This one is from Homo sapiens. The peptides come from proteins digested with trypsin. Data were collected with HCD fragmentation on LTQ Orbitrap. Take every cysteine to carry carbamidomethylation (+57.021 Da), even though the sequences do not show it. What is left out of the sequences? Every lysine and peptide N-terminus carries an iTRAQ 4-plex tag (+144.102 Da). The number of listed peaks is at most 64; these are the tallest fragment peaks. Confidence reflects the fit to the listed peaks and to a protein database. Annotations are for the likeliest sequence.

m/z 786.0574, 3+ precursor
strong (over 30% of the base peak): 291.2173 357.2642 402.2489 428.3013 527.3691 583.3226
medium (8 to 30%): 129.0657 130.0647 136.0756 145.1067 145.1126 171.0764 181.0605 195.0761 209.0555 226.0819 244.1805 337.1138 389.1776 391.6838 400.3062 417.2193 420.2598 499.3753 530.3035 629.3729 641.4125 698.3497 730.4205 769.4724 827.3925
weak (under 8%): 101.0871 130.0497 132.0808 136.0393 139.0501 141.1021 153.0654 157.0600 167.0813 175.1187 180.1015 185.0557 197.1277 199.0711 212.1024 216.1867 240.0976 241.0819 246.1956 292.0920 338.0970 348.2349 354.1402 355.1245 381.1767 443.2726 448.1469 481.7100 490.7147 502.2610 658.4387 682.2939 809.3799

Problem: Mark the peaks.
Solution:
- y1, 291.2173
- y2, 420.2598
- y3, 583.3226
- y4, 698.3497
- y5, 827.3925
- b1, 244.1805
- b2, 357.2642
- b3, 428.3013
- b4, 527.3691
- b5, 641.4125
- b6, 769.4724
- y2-H2O, 402.2489
- y5-H2O, 809.3799
- a1, 216.1867
- a3, 400.3062
- a4, 499.3753
- immonium Y, 136.0756

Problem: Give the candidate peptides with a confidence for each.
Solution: VLAVNQENEQLM[Oxidation]EDYEK
Reliability: 0.99

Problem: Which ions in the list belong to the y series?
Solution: y1, y2, y3, y4 and y5.